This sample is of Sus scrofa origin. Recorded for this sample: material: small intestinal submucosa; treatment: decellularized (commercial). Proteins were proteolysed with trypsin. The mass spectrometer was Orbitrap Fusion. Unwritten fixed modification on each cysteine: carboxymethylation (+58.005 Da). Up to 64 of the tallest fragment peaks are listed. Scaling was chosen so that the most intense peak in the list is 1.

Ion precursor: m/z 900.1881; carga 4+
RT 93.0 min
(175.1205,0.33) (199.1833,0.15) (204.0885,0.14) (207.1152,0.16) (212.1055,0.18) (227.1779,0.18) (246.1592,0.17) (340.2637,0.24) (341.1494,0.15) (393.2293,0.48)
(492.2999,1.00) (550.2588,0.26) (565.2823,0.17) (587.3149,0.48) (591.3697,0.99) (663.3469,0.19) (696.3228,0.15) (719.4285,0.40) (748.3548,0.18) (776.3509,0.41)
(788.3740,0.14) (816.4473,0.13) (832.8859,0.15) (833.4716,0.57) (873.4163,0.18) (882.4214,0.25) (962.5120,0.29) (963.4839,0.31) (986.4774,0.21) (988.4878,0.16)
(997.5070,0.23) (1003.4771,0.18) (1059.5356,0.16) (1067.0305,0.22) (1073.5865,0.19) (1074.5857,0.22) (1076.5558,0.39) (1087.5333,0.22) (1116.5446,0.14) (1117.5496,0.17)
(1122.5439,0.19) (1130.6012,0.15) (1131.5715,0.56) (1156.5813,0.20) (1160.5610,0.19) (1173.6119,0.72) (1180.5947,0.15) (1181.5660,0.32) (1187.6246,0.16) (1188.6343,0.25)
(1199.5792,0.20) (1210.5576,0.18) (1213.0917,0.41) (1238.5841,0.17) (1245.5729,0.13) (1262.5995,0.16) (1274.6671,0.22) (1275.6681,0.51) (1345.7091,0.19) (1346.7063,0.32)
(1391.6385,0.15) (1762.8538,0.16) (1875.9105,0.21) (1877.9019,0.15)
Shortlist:
1) FSQM[Dioxidation]LHPIFEEASNVIKEEYPNENQVVFAR, good
Modified residues: dioxidation on M4 | Molecular formula: C161H241N41O51S | Calculated mass: 3596.7246 Da | Intensity explained: 63% | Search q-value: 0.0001
Fragment annotation:
175.1205  y1+
207.1152  a2+
212.1055  internal-PN
246.1592  y2+
341.1494  internal-PNE
393.2293  y3+
492.2999  y4+
550.2588  internal-KEEY
587.3149  y10++
591.3697  y5+
696.3228  b11++
719.4285  y6+
748.3548  a6+
776.3509  b6+
816.4473  y7-NH3+
833.4716  y7+
873.4163  b7+
962.5120  y8+
986.4774  b8+
1059.5356  y9-NH3+
1067.0305  b18++
1076.5558  y9+
1116.5446  b9-NH3+
1117.5496  b9-NH3+ 13C
1122.5439  b19-H2O++
1131.5715  b19++
1156.5813  y10-NH3+
1173.6119  y10+
1213.0917  b20++
1245.5729  b10-NH3+
1262.5995  b10+
1391.6385  b11+
1762.8538  b15+
1875.9105  b16+